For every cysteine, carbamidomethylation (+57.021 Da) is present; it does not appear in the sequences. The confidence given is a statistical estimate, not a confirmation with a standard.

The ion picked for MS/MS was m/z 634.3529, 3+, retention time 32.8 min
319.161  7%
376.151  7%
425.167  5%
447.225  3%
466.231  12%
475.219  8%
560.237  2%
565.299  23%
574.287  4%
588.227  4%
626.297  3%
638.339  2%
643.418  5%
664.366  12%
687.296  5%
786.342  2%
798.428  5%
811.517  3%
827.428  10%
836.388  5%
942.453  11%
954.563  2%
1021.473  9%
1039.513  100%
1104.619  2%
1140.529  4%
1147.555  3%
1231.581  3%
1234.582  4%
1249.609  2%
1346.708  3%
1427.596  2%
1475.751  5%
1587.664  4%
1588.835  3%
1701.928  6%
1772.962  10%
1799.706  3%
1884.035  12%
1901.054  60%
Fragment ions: 1901.054 = precursor; 1772.962 = y_16; 1701.928 = y_15; 1475.751 = y_13; 798.428 = b_8; 574.287 = b_11 2+; 1147.555 = b_11; 1346.708 = y_12; 1588.835 = y_14; 811.517 = y_7; 638.339 = y_11 2+
Likeliest peptide: KALLEAGDYEGLQRLPK (highly likely)
Modified residues: none; Elemental formula: C85H141N23O26; Error: -2.6 ppm; Protein: Small ribosomal subunit protein uS14 (rpsN, A5FN08); Residues: 25-41; Precursor neutral mass: 1900.037 Da

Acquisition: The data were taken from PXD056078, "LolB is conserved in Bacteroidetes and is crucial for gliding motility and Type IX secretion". Organism of origin: Flavobacterium johnsoniae. Peptides were produced with trypsin as the protease. These spectra were measured on timsTOF Pro.